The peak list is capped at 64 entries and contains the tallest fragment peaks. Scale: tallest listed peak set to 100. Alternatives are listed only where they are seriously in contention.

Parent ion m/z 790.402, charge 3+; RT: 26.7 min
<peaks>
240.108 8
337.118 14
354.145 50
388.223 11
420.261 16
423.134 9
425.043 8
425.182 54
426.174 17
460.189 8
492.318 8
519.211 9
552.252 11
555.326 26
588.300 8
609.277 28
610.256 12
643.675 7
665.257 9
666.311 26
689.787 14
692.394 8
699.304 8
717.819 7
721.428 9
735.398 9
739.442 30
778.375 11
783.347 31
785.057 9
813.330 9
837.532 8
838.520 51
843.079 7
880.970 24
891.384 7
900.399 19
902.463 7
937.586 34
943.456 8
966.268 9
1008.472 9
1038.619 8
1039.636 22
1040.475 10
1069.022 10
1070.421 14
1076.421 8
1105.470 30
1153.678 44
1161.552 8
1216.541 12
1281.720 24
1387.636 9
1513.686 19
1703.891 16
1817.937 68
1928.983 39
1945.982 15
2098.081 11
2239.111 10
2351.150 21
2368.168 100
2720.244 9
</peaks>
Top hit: unidentified

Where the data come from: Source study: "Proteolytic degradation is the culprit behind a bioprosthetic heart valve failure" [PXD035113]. Sample origin: Homo sapiens. The proteins had been digested by trypsin. The spectra were recorded on maXis.